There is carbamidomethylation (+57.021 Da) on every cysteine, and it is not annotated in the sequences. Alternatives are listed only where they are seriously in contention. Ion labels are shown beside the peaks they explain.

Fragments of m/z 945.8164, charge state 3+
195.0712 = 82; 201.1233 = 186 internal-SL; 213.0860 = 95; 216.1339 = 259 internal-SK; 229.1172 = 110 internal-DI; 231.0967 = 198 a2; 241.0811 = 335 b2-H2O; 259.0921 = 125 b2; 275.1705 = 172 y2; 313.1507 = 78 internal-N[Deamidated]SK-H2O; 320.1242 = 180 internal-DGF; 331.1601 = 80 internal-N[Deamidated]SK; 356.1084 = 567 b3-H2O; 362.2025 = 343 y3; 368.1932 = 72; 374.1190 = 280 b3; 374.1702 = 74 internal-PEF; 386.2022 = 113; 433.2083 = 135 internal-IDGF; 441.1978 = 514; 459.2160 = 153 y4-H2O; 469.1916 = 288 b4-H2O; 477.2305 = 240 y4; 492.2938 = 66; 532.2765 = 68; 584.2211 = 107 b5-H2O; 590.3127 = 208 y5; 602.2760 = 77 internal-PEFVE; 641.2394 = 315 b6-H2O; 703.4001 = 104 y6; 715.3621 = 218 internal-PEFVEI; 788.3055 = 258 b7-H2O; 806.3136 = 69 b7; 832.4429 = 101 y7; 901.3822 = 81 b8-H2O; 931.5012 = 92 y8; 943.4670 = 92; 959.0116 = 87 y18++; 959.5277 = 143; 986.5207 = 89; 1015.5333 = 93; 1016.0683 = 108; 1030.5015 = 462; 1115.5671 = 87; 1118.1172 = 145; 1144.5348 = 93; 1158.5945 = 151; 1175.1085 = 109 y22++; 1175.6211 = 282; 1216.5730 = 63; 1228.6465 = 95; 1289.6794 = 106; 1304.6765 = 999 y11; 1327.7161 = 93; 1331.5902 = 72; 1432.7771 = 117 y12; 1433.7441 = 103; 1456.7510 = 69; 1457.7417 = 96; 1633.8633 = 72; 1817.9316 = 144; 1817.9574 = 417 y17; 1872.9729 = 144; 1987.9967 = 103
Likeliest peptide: EEDIDGFLVGGASLKPEFVEIIN[Deamidated]SKQ (almost certain)
Mods: deamidation on N23
Elemental formula: C127H199N29O44
Precursor mass error: +1.7 ppm
Protein: Triosephosphate isomerase (SMACR_02004, A0A8S8ZJU5)
Taxon: Sordaria macrospora
Order not shown by the fragments: D5-F7, G10-L14, P16-F18, K25-Q26

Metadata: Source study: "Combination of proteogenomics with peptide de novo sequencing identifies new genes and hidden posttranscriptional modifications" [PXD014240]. The origin of the sample is Sordaria macrospora. Experimental condition: strain: R19027 (wild type); genotype: wild type; genome: PRJNA391581; material: mycelium; time: 7 days; medium: BMM liquid medium; method: trypsin digestion, pH 8. Protein cleavage by trypsin.